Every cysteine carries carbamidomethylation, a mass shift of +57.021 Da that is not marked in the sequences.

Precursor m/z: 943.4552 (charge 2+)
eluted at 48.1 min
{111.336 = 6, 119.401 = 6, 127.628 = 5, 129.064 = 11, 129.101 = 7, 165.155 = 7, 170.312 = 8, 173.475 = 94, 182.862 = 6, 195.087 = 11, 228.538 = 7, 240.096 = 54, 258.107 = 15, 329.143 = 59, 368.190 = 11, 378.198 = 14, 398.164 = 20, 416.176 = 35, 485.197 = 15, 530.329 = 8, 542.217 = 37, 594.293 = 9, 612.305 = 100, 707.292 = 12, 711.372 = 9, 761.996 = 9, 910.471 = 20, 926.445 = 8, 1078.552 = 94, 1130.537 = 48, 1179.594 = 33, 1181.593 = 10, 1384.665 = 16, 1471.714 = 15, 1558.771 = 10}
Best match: (+42.01)-SQASSGFTPAAQVPHGSSK
Confidence: 0.99
Elemental formula: C80H124N24O29 | Calculated mass: 1884.8966 Da | Mass error: -0.4 ppm | Bonds covered: 9 of 18 | Source protein: OCIA domain-containing protein 1 (H4Q32_014722, A0ABQ8LMN9) | Residues: 2-20 | Observed mass: 1884.896 Da | Stretches of unproven order: S1-Q2, S5-F7, P9-A10, A11-Q12, P14-H15, G16-K19
Assigned peaks: y6 = 612.305, y11 = 1078.552, b3 = 329.143, b2-H2O = 240.096, b6-H2O = 542.217, b4 = 416.176, y12 = 1179.594, b4-H2O = 398.164, y9 = 910.471, b2 = 258.107, b5-H2O = 485.197, y4 = 378.198, b7 = 707.292, internal HG = 195.087, internal PAAQ = 368.190, y7 = 711.372, y6-H2O = 594.293, y1-H2O = 129.101

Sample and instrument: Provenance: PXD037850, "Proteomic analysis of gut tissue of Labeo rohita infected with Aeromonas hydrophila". Species: Labeo rohita. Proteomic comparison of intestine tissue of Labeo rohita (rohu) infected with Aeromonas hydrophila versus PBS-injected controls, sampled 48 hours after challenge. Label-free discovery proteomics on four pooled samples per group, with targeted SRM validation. Conditions of this sample: material: intestine tissue; treatment: vehicle (PBS injection); time: 48 hours post infection. Proteins were subjected to digestion with trypsin. Precursors were fragmented using HCD; instrument: Orbitrap Fusion.